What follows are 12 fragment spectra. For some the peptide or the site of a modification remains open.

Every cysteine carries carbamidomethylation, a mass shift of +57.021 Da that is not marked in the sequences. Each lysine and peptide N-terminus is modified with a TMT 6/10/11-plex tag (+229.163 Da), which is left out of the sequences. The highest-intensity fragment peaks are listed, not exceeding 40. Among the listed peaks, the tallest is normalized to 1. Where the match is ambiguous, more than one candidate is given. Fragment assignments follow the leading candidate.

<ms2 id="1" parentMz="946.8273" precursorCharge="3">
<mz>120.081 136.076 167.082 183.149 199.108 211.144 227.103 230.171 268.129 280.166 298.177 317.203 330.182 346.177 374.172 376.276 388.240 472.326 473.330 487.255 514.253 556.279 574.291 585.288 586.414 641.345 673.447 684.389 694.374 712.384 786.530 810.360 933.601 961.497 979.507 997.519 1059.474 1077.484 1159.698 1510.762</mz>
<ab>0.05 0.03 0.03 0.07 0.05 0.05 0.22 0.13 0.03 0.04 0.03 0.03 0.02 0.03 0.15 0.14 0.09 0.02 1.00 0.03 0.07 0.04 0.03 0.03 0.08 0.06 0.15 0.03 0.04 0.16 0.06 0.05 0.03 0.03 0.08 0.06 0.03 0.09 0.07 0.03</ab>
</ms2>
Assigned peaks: 376.276 (y1+ +K) | 473.330 (y2+ +P) | 586.414 (y3+ +I) | 673.447 (y4+ +S) | 786.530 (y5+ +L) | 933.601 (y6+ +F) | 1159.698 (y8+ +PE) | 317.203 (b1+ +S) | 388.240 (b2+ +A) | 810.360 (b6+) | 641.345 (b5-H3PO4+) | 712.384 (b6-H3PO4+) | 997.519 (b9-H3PO4+) | 1077.484 (b9-H2O+) | 1510.762 (b14-H3PO4+) | 183.149 (int. PL-CO) | 199.108 (int. TP) | 211.144 (int. PL) | 227.103 (int. PE) | 280.166 (int. PLS-H2O) | 298.177 (int. PLS) | 374.172 (int. PEF) | 487.255 (int. PEFL) | 514.253 (int. PLSTD) | 574.291 (int. PEFLS) | 585.288 (int. PLSTDA) | 120.081 (Imm-F) | 230.171 (whole tag)
Sequences that fit:
#1 SAPSS(+79.97)APSTPLSTDAPEFLSIPK 0.55
#2 SAPS(+79.97)SAPSTPLSTDAPEFLSIPK 0.40
Localization is not certain.
Precursor neutral mass: 2837.460 Da

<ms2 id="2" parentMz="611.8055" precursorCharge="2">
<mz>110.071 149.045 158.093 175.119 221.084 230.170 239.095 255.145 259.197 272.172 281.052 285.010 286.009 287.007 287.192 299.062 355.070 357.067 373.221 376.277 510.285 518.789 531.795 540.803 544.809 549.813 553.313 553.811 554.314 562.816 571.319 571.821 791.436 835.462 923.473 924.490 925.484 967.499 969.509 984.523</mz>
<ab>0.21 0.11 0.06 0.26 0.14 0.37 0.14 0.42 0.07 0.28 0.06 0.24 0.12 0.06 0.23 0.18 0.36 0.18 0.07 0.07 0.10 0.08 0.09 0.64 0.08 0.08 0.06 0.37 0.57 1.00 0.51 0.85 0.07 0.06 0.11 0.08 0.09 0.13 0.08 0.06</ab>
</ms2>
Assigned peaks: 175.119 (y1+ +R) | 272.172 (y2+ +P) | 373.221 (y3+ +T) | 571.319 (y5+ +PT) | 287.192 (b1+ +G) | 158.093 (y1-NH3+) | 255.145 (y2-NH3+) | 553.313 (y5-H2O+) | 554.314 (b4-H3PO4+) | 259.197 (a1+) | 562.816 (precursor-H3PO4++) | 230.170 (whole tag)
Sequences that fit:
#1 GPTS(+79.97)PTTPR 0.95
#2 GPT(+79.97)SPTTPR 0.05
Localization is not certain.
PTMs: phosphorylation on S4
Error: +0.6 ppm
Precursor neutral mass: 1221.596 Da

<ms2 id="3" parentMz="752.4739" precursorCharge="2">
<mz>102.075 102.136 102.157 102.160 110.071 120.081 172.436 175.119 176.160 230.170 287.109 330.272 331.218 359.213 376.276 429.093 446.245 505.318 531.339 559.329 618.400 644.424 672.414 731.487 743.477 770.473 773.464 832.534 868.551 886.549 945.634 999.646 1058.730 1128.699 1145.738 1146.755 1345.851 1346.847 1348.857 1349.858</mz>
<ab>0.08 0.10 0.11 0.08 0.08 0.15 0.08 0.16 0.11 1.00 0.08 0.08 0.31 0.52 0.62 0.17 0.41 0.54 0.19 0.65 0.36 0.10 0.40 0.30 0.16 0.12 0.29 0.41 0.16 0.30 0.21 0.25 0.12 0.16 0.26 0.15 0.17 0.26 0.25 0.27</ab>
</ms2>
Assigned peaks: 376.276 (y1+ +K) | 505.318 (y2+ +E) | 618.400 (y3+ +I) | 731.487 (y4+ +L) | 832.534 (y5+ +T) | 1145.738 (y8+ +SLI) | 359.213 (b1+ +E) | 446.245 (b2+ +S) | 559.329 (b3+ +L) | 672.414 (b4+ +I) | 773.464 (b5+ +T) | 886.549 (b6+ +L) | 1128.699 (y8-NH3+) | 331.218 (a1+) | 531.339 (a3+) | 230.170 (whole tag)
Sequences that fit:
#1 ESLITLIEK 0.99
PTMs: only the fixed ones
Error: +0.5 ppm
Precursor neutral mass: 1502.933 Da

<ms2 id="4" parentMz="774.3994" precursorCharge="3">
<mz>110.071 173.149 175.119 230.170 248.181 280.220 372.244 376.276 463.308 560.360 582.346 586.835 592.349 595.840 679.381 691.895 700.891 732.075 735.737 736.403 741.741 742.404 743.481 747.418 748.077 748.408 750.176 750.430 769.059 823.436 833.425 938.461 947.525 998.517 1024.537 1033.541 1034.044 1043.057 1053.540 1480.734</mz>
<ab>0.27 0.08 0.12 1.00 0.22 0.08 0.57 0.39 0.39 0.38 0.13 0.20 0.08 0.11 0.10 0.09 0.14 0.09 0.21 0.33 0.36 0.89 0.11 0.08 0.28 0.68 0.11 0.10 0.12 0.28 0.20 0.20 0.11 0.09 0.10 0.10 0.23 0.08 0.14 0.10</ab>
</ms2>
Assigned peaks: 376.276 (y1+ +K) | 463.308 (y2+ +S) | 592.349 (y3+ +E) | 679.381 (y4+ +S) | 736.403 (y5+ +G) | 823.436 (y6+ +S) | 938.461 (y7+ +D) | 1480.734 (y13+) | 1033.541 (y8-H2O+) | 743.481 (b3-H3PO4+) | 372.244 (b3-H3PO4++) | 586.835 (b8-H3PO4++) | 700.891 (b10-H3PO4++) | 741.741 (precursor-H3PO4+++) | 230.170 (whole tag)
Sequences that fit:
#1 KSS(+79.97)PSTGSLDSGSESK 0.90
#2 KS(+79.97)SPSTGSLDSGSESK 0.05
Localization is not certain.
PTMs: phosphorylation on S3
Error: -0.2 ppm
Precursor neutral mass: 2320.176 Da

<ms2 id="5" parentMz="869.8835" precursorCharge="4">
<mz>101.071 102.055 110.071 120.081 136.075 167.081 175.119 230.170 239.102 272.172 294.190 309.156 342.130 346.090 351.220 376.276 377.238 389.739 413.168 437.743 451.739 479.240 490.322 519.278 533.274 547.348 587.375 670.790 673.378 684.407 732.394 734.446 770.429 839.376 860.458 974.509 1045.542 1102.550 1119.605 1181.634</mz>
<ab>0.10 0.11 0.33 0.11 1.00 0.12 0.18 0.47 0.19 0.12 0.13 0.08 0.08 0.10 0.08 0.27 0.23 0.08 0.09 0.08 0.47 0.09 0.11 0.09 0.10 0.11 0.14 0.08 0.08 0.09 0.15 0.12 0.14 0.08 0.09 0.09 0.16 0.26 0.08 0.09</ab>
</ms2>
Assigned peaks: 239.102 (y2+ +YG) | 377.238 (b1+ +F) | 732.394 (b5+) | 860.458 (b6+ +Q) | 974.509 (b8+ +GG) | 1045.542 (b9+ +A) | 1102.550 (b10+ +G) | 346.090 (int. DDD) | 101.071 (Imm-Q) | 102.055 (Imm-E) | 120.081 (Imm-F) | 136.075 (Imm-Y) | 230.170 (whole tag)
Sequences that fit:
#1 FPSGNQGGAGPSQGSGGGTGGNVYTEDNDDDLYG 0.60
Precursor neutral mass: 3475.505 Da

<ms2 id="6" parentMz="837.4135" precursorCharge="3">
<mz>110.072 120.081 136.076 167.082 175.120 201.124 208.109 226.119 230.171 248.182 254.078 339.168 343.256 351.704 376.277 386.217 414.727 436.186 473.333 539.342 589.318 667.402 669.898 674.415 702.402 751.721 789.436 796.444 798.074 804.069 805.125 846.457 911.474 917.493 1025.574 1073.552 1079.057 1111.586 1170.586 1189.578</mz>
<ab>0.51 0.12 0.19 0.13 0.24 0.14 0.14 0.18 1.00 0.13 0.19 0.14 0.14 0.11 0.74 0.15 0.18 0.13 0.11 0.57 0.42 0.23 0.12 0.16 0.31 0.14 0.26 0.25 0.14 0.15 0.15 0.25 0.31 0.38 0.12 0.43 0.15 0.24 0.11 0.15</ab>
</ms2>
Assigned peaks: 376.277 (y1+ +K) | 539.342 (y2+ +Y) | 667.402 (y3+ +Q) | 796.444 (y4+ +E) | 911.474 (y5+ +D) | 1111.586 (y7+ +SL) | 589.318 (b4+) | 702.402 (b5+ +I) | 789.436 (b6+ +S) | 846.457 (b7+ +G) | 917.493 (b8+ +A) | 1073.552 (b10-H3PO4+) | 201.124 (int. IS) | 136.076 (Imm-Y) | 230.171 (whole tag)
Sequences that fit:
#1 TGSNISGASS(+79.97)DISLDEQYK 0.65
#2 TGSNISGAS(+79.97)SDISLDEQYK 0.30
Localization is not certain.
Precursor neutral mass: 2509.219 Da

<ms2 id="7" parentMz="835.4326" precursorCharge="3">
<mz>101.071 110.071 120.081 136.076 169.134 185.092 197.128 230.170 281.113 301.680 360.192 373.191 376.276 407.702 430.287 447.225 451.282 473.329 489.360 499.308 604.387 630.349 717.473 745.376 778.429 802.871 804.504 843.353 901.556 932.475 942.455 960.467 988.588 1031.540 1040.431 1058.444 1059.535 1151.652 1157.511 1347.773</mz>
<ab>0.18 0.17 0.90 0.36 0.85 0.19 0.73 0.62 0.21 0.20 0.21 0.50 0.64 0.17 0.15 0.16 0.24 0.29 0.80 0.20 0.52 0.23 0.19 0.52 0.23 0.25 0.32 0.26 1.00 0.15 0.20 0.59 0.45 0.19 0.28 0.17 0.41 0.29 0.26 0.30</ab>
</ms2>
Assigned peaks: 376.276 (y1+ +K) | 489.360 (y2+ +L) | 604.387 (y3+ +D) | 717.473 (y4+ +L) | 804.504 (y5+ +S) | 901.556 (y6+ +P) | 451.282 (y6++) | 988.588 (y7+ +S) | 1151.652 (y8+ +Y) | 1347.773 (y10+ +PV) | 430.287 (b2+ +SL) | 843.353 (b5+ +S(+79.97)MD) | 1058.444 (b7+ +SQ) | 1157.511 (b8+ +V) | 499.308 (b3-H3PO4+) | 630.349 (b4-H3PO4+) | 745.376 (b5-H3PO4+) | 960.467 (b7-H3PO4+) | 1040.431 (b7-H2O+) | 1059.535 (b8-H3PO4+) | 169.134 (int. VP-CO) | 185.092 (int. SP) | 197.128 (int. VP) | 360.192 (int. PVY) | 447.225 (int. PVYS) | 101.071 (Imm-Q) | 136.076 (Imm-Y) | 230.170 (whole tag)
Sequences that fit:
#1 SLS(+79.97)MDSQVPVYSPSLDLK 0.95
PTMs: phosphorylation on S3
Error: +2.9 ppm
Precursor neutral mass: 2503.276 Da

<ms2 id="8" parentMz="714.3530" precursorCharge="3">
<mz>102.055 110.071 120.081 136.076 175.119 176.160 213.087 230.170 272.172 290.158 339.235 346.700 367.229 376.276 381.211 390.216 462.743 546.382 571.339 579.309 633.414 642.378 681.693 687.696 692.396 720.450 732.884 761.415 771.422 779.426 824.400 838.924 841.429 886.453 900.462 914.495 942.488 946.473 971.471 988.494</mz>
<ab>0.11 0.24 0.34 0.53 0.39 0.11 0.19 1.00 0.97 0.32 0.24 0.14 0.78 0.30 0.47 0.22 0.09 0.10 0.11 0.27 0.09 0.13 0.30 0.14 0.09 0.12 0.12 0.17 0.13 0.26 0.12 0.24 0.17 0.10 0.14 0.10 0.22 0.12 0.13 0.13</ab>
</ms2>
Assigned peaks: 175.119 (y1+ +R) | 272.172 (y2+ +P) | 367.229 (b1+ +H) | 579.309 (b3+ +PD) | 290.158 (b3++) | 692.396 (b4+ +I) | 346.700 (b4++) | 779.426 (b5+ +S) | 390.216 (b5++) | 942.488 (b6+ +Y) | 841.429 (y8-H3PO4+) | 988.494 (y9-H3PO4+) | 732.884 (y13-H3PO4++) | 838.924 (y15-H3PO4++) | 761.415 (b5-H2O+) | 381.211 (b5-H2O++) | 462.743 (b6-H2O++) | 886.453 (b14-H3PO4++) | 339.235 (a1+) | 914.495 (a6+) | 681.693 (precursor-H3PO4+++) | 213.087 (int. PD) | 102.055 (Imm-E) | 110.071 (Imm-H) | 120.081 (Imm-F) | 136.076 (Imm-Y) | 230.170 (whole tag)
Sequences that fit:
#1 HPDISYIFGTEGRS(+79.97)PR 0.95
PTMs: phosphorylation on S14
Error: +3.1 ppm
Precursor neutral mass: 2140.037 Da

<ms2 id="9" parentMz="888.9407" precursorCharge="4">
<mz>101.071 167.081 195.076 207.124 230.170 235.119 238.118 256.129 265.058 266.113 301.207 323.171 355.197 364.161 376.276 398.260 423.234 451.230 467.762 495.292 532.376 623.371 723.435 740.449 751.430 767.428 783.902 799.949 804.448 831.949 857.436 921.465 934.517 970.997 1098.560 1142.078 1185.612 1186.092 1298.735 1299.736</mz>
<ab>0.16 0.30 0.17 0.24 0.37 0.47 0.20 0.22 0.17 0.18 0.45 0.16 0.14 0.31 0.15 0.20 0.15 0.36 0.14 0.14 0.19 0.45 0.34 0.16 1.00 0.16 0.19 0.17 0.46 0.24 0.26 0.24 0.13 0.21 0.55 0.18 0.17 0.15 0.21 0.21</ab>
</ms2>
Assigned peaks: 376.276 (y1+ +K) | 532.376 (y2+ +R) | 934.517 (y6+) | 467.762 (y6++) | 783.902 (y11++) | 857.436 (y12++ +F) | 921.465 (y13++ +Q) | 970.997 (y14++ +V) | 1098.560 (y17++ +PSA) | 1142.078 (y18++ +S) | 301.207 (b1+ +A) | 398.260 (b2+ +P) | 623.371 (b4+ +PQ) | 751.430 (b5+ +Q) | 723.435 (a5+) | 238.118 (int. PAS-H2O) | 256.129 (int. PAS) | 265.058 (int. PS(+79.97)) | 323.171 (int. PPQ) | 355.197 (int. PSAV) | 451.230 (int. PPQQ) | 101.071 (Imm-Q) | 230.170 (whole tag)
Sequences that fit:
#1 APPQQPS(+79.97)PASSPSAVQFFLQEDEGTDRK 0.75
#2 APPQQPSPASS(+79.97)PSAVQFFLQEDEGTDRK 0.15
#3 APPQQPSPAS(+79.97)SPSAVQFFLQEDEGTDRK 0.10
Localization is not certain.
Precursor neutral mass: 3551.734 Da

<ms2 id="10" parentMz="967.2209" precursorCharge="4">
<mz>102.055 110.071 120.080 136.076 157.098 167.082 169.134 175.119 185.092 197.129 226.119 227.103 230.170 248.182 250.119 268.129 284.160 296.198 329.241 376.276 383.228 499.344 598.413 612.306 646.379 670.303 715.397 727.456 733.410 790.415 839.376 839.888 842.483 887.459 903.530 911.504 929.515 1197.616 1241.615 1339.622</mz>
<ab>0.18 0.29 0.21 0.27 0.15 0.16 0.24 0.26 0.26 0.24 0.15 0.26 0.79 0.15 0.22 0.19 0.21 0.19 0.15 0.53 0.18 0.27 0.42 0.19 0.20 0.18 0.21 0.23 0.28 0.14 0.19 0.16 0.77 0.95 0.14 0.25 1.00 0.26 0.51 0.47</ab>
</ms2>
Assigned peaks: 175.119 (y1+ +R) | 887.459 (y9+) | 670.303 (y13++) | 329.241 (b1+ +V) | 499.344 (b3+ +GL) | 598.413 (b4+ +V) | 727.456 (b5+ +E) | 842.483 (b6+ +D) | 929.515 (b7+ +S) | 1241.615 (y13-H3PO4+) | 911.504 (b7-H2O+) | 157.098 (int. SP-CO) | 167.082 (int. SP-H2O) | 169.134 (int. PV-CO) | 185.092 (int. SP) | 197.129 (int. PV) | 284.160 (int. SPV) | 296.198 (int. PVV) | 383.228 (int. SPVV) | 102.055 (Imm-E) | 230.170 (whole tag)
Sequences that fit:
#1 VGLVEDSPSTAGDGDDSPVVSLTVPSTS(+79.97)PPSSSGLSR 0.65
#2 VGLVEDSPSTAGDGDDSPVVSLTVPS(+79.97)TSPPSSSGLSR 0.15
#3 VGLVEDSPSTAGDGDDSPVVSLTVPST(+79.97)SPPSSSGLSR 0.05
Localization is not certain.
Precursor neutral mass: 3864.854 Da

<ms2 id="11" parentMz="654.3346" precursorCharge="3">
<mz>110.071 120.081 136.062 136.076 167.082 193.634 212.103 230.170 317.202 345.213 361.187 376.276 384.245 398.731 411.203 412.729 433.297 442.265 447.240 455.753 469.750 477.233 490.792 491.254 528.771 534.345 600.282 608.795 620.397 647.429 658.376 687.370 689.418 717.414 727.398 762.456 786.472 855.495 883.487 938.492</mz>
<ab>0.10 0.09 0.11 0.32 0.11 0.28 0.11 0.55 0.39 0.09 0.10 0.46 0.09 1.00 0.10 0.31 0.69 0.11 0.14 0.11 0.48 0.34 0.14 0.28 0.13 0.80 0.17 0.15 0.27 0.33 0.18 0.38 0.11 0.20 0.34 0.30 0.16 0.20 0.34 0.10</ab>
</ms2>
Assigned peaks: 376.276 (y1+ +K) | 433.297 (y2+ +G) | 534.345 (y3+ +T) | 647.429 (y4+ +L) | 762.456 (y5+ +D) | 317.202 (b1+ +S) | 658.376 (b4+ +PPF) | 727.398 (b5-H3PO4+) | 938.492 (b7-H3PO4+) | 120.081 (Imm-F) | 136.076 (Imm-Y) | 230.170 (whole tag)
Sequences that fit:
#1 SPPFS(+79.97)PNYDLTGK 0.99
PTMs: phosphorylation on S5
Error: +3.6 ppm
Precursor neutral mass: 1959.982 Da

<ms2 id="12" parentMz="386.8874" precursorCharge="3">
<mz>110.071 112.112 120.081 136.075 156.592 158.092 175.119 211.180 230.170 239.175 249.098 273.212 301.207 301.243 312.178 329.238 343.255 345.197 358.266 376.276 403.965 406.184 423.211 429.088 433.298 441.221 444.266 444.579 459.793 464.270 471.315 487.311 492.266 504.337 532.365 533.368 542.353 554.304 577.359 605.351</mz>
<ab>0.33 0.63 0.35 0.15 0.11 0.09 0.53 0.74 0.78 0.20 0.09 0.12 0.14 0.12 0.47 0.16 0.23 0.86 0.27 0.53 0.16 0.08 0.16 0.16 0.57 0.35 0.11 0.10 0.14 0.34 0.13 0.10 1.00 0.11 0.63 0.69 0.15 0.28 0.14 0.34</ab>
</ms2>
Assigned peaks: 175.119 (y1+ +R) | 312.178 (y2+ +H) | 156.592 (y2++) | 441.221 (y3+ +E) | 554.304 (y4+ +L) | 345.197 (b1+ +D) | 492.266 (b2+ +F) | 605.351 (b3+ +L) | 158.092 (y1-NH3+) | 423.211 (y3-H2O+) | 464.270 (a2+) | 577.359 (a3+) | 110.071 (Imm-H) | 120.081 (Imm-F) | 230.170 (whole tag)
Sequences that fit:
#1 DFLLEHR 0.99
PTMs: only the fixed ones
Error: +0.7 ppm
Precursor neutral mass: 1157.640 Da

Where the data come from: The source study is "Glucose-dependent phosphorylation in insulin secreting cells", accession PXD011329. Organism: Rattus norvegicus. Digestion: trypsin. Which instrument? LTQ Orbitrap Elite.